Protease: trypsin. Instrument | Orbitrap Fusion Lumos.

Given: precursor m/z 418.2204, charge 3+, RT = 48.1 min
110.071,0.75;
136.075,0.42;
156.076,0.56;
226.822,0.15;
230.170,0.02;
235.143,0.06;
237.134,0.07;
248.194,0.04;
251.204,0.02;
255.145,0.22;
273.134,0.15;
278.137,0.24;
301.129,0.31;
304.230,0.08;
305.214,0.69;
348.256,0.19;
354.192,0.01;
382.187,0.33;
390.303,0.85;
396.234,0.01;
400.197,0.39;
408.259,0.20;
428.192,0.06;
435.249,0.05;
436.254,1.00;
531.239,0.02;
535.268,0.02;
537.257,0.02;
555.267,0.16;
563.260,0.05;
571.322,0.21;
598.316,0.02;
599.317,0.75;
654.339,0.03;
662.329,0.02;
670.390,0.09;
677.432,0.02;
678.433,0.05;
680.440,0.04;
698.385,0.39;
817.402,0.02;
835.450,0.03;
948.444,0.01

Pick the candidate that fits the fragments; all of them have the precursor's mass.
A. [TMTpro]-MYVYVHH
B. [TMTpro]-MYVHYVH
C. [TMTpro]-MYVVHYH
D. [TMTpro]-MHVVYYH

Select B ([TMTpro]-MYVHYVH).

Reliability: 99%
Labelled peaks:
156.076	y(1)
255.145	y(2)
555.267	y(4)
278.137	y(4) 2+
654.339	y(5)
817.402	y(6)
436.254	b(1)
599.317	b(2)
698.385	b(3)
835.450	b(4)
237.134	y(2)-H2O
400.197	y(3)-H2O
537.257	y(4)-H2O
408.259	a(1)
571.322	a(2)
670.390	a(3)
273.134	internal HY-CO
301.129	internal HY
563.260	internal YVHY
110.071	imm H
136.075	imm Y
305.214	whole tag